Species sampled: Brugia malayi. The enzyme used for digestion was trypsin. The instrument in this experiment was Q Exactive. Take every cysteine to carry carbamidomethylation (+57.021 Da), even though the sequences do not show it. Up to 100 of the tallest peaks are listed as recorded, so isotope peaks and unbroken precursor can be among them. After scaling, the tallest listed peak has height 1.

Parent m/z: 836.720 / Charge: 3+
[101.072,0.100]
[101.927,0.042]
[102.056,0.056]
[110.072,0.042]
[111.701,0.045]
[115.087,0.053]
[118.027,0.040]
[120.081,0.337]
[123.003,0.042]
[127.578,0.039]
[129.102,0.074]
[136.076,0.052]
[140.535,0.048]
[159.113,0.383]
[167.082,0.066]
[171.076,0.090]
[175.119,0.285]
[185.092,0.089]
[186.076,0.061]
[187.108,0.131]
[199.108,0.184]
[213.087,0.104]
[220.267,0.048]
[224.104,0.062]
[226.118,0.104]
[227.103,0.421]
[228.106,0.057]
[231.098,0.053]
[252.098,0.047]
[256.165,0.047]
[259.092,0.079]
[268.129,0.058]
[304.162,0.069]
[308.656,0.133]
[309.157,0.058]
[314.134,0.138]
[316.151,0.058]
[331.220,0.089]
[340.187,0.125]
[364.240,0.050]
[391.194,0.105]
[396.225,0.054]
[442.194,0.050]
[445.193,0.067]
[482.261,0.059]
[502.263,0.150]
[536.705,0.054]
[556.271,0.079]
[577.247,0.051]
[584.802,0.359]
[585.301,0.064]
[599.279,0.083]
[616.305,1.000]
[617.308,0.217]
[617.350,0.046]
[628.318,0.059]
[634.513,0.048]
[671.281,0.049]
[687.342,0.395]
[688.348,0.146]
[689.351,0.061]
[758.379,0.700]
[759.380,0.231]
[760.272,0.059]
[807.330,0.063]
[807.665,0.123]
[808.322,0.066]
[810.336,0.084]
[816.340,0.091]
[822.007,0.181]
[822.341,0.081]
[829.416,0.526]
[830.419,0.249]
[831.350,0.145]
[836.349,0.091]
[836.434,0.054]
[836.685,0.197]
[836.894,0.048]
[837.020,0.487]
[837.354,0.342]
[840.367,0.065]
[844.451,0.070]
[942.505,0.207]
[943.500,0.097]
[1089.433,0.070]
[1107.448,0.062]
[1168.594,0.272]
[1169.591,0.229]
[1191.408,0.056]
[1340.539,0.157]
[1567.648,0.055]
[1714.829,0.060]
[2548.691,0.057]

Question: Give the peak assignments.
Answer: 175.119 -> y1, 304.162 -> y2, 391.194 -> y3, 616.305 -> y5, 308.656 -> y5²⁺, 687.342 -> y6, 758.379 -> y7, 829.416 -> y8, 942.505 -> y9, 1168.594 -> y11, 584.802 -> y11²⁺, 628.318 -> y12²⁺, 187.108 -> b2, 316.151 -> b3, 445.193 -> b4, 1340.539 -> b12, 599.279 -> y5-NH3, 159.113 -> a2, 167.082 -> internal-SP-H2O, 185.092 -> internal-SP, 199.108 -> internal-PE-CO, 213.087 -> internal-ET-H2O, 226.118 -> internal-PQ, 227.103 -> internal-PE, 231.098 -> internal-ET, 256.165 -> internal-LAA, 259.092 -> internal-EE, 314.134 -> internal-SPE, 340.187 -> internal-PEL, 442.194 -> internal-PQSE, 482.261 -> internal-PELAA, 101.072 -> immonium Q, 102.056 -> immonium E, 120.081 -> immonium F, 228.106 -> internal-PE isotope, 309.157 -> y5²⁺ isotope, 585.301 -> y11²⁺ isotope, 617.308 -> y5 isotope, 688.348 -> y6 isotope, 689.351 -> y6 2nd isotope, 759.380 -> y7 isotope, 830.419 -> y8 isotope, 943.500 -> y9 isotope, 1169.591 -> y11 isotope

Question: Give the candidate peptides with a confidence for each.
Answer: {"SVEENSETTEFSPELAAAPQSER": 0.99}

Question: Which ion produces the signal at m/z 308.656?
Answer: That peak, m/z 308.656, is y5²⁺: the last 5 residues (PQSER), charge 2+.

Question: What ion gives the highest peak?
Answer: The ion at m/z 616.305 is y5, corresponding to the last 5 residues (PQSER), charge 1+.

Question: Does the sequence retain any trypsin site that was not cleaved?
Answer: Zero.

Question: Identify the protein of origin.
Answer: Bm5950, isoform a (Bm5950, A0A0J9XPZ5), residues 576 to 598.